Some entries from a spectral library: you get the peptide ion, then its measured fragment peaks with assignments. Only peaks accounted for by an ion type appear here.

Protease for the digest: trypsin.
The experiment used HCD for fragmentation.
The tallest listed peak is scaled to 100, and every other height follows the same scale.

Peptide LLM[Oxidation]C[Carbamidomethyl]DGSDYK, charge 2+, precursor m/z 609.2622
1. [129.102:35] <y1-H2O>
2. [130.086:8] <y1-NH3>
3. [136.075:21] <imm. Y>
4. [147.112:25] <y1>
5. [199.180:100] <a2>
6. [227.174:31] <b2>
7. [261.125:7] <LM[Oxidation] internal>
8. [310.176:53] <y2>
9. [374.208:6] <b3>
10. [464.179:10] <y8-CH4SO^2>
11. [496.177:22] <y8^2>
12. [520.721:7] <y9-CH4SO^2>
13. [552.719:10] <y9^2>
14. [569.253:29] <y5>
15. [684.281:31] <y6>
16. [844.308:67] <y7>
17. [927.350:54] <y8-CH4SO>
18. [991.341:69] <y8>
19. [1104.419:10] <y9>
Confidence: firm